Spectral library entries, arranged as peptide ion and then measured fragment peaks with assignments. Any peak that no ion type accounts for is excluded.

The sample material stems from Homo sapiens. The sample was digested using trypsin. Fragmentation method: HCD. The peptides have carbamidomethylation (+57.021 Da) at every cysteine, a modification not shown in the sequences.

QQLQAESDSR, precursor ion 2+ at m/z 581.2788
175.12 21 y1
217.08 19 internal-ES
239.11 28 b2-H2O
240.10 45 b2-NH3
257.12 25 b2
262.15 91 y2
353.18 22 b3-NH3
464.21 31 y4
572.27 100 precursor-H2O(2+)
593.25 33 y5
664.29 97 y6
775.32 22 y7-NH3
792.35 56 y7
882.40 22 b8-H2O
905.43 53 y8
Certainty: 99%

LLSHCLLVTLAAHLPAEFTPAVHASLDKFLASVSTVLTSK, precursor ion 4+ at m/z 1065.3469
110.07 62 immonium H
199.18 7 a2
225.10 4 internal-SH
227.18 4 b2
234.15 4 y2
251.15 7 internal-HL
335.19 8 y3
448.28 9 y4
451.27 6 b4
566.83 4 b10-H2O(2+)
611.31 6 b5
706.40 4 b13-H2O(2+)
715.40 70 b13(2+)
724.38 5 b6
735.42 7 y7
771.95 61 b14(2+)
837.46 7 b7
920.50 5 b17(2+)
921.52 10 y9
936.53 9 b8
952.53 4 y18(2+)
992.56 10 y10
1037.58 7 b9
1061.09 6 precursor-NH3(4+)
1061.34 5 precursor-NH3(4+) M+1
1086.11 9 y21(2+)
1105.65 7 y11
1136.63 4 y22(2+)
1150.66 3 b10
1221.70 9 b11
1252.72 8 y12
1270.03 4 y36(3+)
1292.74 29 b12
1349.74 7 y26-H2O(2+)
1358.74 100 y26(2+)
1380.81 6 y13
1415.28 9 y27(2+)
1495.85 4 y14
1695.97 4 y16
Certainty: 90%